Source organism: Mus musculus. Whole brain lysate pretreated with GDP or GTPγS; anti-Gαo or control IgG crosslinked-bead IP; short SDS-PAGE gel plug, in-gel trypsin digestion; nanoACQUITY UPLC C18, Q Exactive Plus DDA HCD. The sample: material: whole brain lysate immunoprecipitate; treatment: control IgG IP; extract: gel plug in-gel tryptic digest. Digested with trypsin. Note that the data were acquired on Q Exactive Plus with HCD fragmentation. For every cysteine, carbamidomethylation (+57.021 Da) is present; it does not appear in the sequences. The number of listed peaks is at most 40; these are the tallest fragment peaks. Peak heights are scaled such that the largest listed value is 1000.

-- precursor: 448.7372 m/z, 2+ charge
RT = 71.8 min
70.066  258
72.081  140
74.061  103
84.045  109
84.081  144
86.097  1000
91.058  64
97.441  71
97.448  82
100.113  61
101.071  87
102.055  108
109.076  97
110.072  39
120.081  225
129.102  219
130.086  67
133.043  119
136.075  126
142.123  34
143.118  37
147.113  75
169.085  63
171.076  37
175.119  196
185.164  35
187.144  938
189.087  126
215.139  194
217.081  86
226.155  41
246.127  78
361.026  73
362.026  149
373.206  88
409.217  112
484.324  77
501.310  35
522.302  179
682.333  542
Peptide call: TICLAYR, 0.50 / TICIAYR, 0.50
Fragment assignments (top candidate):
mz,ion
86.10,imm L/I
187.14,a2
682.33,y5
175.12,y1
215.14,b2
522.30,y4
136.08,imm Y
133.04,imm C(cam)
409.22,y3
74.06,a1